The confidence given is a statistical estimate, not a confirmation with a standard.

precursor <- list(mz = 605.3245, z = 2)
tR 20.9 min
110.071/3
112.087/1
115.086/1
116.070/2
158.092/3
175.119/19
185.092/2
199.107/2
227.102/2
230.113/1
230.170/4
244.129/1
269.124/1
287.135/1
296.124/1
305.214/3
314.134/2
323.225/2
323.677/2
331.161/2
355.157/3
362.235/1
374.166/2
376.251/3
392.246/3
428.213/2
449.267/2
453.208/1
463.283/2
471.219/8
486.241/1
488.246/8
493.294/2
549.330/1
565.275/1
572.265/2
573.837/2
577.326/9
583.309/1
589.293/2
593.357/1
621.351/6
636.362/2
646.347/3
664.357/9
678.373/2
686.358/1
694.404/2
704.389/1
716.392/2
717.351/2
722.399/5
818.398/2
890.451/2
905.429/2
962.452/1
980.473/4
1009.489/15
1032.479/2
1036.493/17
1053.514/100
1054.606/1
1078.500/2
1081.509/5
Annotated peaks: 175.119 is y1, 471.219 is y4-NH3, 488.246 is y4, 621.351 is b3, 722.399 is b4, 158.092 is y1-NH3, 392.246 is b1, 305.214 is tag ion, 493.294 is b2, 818.398 is y7, 374.166 is y3-NH3, 428.213 is internal TQTP, 314.134 is internal PSE, 589.293 is y5, 331.161 is internal TQT, 694.404 is a4, 572.265 is y5-NH3, 717.351 is y6, 112.087 is immonium R-NH3, 593.357 is a3, 704.389 is b4-H2O, 296.124 is internal PSE-H2O, 287.135 is y2-NH3
Assignment: (+304.21)-STQTPSER
Assignment confidence: firm
Modifications: a TMTpro tag on the N-terminus
Elemental formula: C43[13C]7H85N13[15N]2O19
Calculated monoisotopic mass: 1208.6322 Da
Error: +1.9 ppm
Explained intensity: 27%
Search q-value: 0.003
Observed mass: 1208.634 Da

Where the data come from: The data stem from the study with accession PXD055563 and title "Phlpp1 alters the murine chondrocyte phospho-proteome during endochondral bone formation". Organism: Mus musculus. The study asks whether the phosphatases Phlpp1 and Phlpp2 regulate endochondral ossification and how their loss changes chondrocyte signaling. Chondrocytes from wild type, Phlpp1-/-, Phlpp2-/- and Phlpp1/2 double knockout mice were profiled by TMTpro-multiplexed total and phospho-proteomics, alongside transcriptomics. Conditions of this sample: material: chondrocytes; extract: total protein (unenriched); fraction: 02. Peptides were generated by digestion with trypsin. Analysis was carried out on Orbitrap Fusion Lumos.